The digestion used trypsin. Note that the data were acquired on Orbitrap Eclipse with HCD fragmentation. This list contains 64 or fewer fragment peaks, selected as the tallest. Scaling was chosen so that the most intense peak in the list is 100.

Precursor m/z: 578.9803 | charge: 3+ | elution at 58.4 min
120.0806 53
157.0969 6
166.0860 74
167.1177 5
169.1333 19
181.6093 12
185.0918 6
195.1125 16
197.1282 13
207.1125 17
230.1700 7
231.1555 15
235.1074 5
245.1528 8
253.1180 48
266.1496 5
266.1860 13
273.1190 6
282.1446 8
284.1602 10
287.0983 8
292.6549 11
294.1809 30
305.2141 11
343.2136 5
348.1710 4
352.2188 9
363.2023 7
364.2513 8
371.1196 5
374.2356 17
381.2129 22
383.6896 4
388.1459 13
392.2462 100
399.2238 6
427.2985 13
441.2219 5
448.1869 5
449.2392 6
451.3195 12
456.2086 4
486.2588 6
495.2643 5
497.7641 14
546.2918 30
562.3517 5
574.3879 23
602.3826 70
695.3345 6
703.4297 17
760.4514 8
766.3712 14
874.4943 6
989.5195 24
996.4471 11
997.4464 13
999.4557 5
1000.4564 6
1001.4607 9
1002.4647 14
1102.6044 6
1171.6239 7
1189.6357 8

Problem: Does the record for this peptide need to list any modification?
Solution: Yes. Present: a TMTpro tag on the N-terminus.

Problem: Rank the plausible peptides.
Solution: [+304.2071]-SPITGNDLSPPVSF
Confidence: 99%

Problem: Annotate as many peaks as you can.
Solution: 120.0806: immonium F, 157.0969: internal-SP-CO, 166.0860: y1, 167.1177: internal-PP-CO, 169.1333: internal-PV-CO, 185.0918: internal-SP, 195.1125: internal-PP, 197.1282: internal-PV, 235.1074: y2-H2O, 253.1180: y2, 266.1496: internal-PVS-H2O, 273.1190: internal-TGN, 282.1446: internal-SPP, 284.1602: internal-PVS, 287.0983: internal-GND, 294.1809: internal-PPV, 305.2141: whole tag, 364.2513: a1, 381.2129: internal-SPPV, 388.1459: internal-TGND, 392.2462: b1, 449.2392: y4, 546.2918: y5, 574.3879: a3, 602.3826: b3, 703.4297: b4, 760.4514: b5, 874.4943: b6, 989.5195: b7, 1102.6044: b8, 1171.6239: b9-H2O, 1189.6357: b9

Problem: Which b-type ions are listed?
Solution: b1, b3, b4, b5, b6, b7, b8 and b9.

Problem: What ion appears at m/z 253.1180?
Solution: m/z 253.1180 represents y2, namely the last 2 residues (SF), charge 1+.

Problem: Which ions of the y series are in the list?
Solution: y1, y2, y4 and y5.